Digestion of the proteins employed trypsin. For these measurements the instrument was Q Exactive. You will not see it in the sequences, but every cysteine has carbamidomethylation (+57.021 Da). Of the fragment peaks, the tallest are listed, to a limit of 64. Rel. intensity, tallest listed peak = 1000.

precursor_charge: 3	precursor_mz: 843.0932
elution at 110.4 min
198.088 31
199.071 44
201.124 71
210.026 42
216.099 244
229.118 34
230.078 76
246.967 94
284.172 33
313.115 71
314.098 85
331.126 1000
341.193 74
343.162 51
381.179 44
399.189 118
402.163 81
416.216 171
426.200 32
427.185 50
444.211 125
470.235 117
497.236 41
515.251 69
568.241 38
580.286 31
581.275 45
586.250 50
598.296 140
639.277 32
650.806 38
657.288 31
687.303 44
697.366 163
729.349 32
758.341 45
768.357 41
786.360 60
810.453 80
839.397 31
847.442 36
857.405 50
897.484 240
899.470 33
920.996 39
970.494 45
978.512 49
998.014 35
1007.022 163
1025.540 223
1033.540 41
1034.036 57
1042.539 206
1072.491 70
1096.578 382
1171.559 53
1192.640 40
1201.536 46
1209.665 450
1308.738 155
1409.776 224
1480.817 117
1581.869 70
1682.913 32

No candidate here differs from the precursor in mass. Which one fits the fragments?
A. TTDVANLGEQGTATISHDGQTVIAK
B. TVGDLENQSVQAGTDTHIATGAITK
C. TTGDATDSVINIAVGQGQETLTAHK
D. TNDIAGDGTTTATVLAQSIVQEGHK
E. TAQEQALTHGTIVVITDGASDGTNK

Result: D, TNDIAGDGTTTATVLAQSIVQEGHK.

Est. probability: 0.99
Interpreted peaks: 198.088 [b2-H2O] | 199.071 [b2-NH3] | 201.124 [internal TV] | 216.099 [b2] | 229.118 [internal DI] | 230.078 [internal ND] | 284.172 [y2] | 313.115 [b3-H2O] | 314.098 [b3-NH3] | 331.126 [b3] | 341.193 [y3] | 343.162 [internal NDI] | 416.216 [a4] | 426.200 [b4-H2O] | 427.185 [b4-NH3] | 444.211 [b4] | 470.235 [y4] | 497.236 [b5-H2O] | 515.251 [b5] | 580.286 [y5-H2O] | 581.275 [y5-NH3] | 598.296 [y5] | 687.303 [b7] | 697.366 [y6] | 810.453 [y7] | 897.484 [y8] | 920.996 [y18++] | 978.512 [y19++] | 998.014 [y20-H2O++] | 1007.022 [y20++] | 1025.540 [y9] | 1033.540 [y21-H2O++] | 1034.036 [y21-NH3++] | 1042.539 [y21++] | 1096.578 [y10] | 1192.640 [y11-NH3] | 1201.536 [b13-H2O] | 1209.665 [y11] | 1308.738 [y12] | 1409.776 [y13] | 1480.817 [y14] | 1581.869 [y15] | 1682.913 [y16]